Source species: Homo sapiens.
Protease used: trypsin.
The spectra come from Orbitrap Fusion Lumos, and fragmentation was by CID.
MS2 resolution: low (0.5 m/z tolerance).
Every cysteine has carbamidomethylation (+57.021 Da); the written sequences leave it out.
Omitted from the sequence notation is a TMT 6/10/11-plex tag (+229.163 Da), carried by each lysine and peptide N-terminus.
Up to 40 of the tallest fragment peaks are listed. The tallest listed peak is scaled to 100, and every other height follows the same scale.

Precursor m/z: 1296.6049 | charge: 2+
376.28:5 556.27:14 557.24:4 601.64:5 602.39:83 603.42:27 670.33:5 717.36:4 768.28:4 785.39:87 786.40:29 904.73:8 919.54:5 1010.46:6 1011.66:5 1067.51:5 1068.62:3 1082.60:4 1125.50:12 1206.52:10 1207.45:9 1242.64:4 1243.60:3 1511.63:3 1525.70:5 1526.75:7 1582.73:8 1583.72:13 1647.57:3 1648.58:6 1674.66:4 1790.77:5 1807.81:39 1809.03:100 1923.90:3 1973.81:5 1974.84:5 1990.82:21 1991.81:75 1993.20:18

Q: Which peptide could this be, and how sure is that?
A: NPDNDPQGPWCYTTDPEK
Confidence: 99%
Other contenders: -

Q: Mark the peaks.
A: {"y1+": 376.28, "b3+": 556.27, "b3+ M+1": 557.24, "y3+": 602.39, "y3+ M+1": 603.42, "b4+": 670.33, "y4+": 717.36, "b5-NH3+": 768.28, "b5+": 785.39, "b5+ M+1": 786.40, "y6+": 919.54, "b7+": 1010.46, "b7+ M+1": 1011.66, "b8+": 1067.51, "b8+ M+1": 1068.62, "y7+": 1082.60, "y17++": 1125.50, "y8+": 1242.64, "y8+ M+1": 1243.60, "y10+": 1525.70, "y11+": 1582.73, "y13-NH3+": 1790.77, "y13+": 1807.81, "b15-NH3+": 1973.81, "b15-NH3+ M+1": 1974.84, "b15+": 1990.82}

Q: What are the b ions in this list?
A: b3, b4, b5, b7, b8 and b15.

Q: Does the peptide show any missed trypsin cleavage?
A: The peptide contains none.

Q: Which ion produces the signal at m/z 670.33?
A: The peak at m/z 670.33 is assigned to b4+, which represents the first 4 residues (NPDN), charge 1+.

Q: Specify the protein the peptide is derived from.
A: Plasminogen (PLG, P00747), residues 154 to 171.